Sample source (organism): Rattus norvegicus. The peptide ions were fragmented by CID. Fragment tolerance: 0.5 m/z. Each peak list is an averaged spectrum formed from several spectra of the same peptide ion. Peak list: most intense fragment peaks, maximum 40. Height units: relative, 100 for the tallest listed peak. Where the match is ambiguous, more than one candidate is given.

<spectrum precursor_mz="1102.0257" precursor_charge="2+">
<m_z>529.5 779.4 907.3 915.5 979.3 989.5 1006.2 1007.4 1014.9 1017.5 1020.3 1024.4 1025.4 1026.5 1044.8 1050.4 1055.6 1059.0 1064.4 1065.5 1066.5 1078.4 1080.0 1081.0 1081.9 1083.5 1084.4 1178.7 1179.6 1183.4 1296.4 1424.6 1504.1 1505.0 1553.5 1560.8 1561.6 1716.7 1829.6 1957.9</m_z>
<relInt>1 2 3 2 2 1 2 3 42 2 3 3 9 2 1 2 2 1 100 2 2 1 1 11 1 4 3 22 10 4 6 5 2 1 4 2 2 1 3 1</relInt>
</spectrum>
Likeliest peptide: LPEGTTYEEYLGAEYLQAVG
Reliability: 0.90
Elemental formula: C100H147N21O35
From protein: Serotransferrin (Tf, P12346)
Taxon: Rattus norvegicus
Order not fixed by the main ion series: L1-L11, G12-A13, Q17-G20
Peaks accounted for:
779.4,y7
907.3,y9
1296.4,b11
1553.5,b14
1716.7,b15
1829.6,b16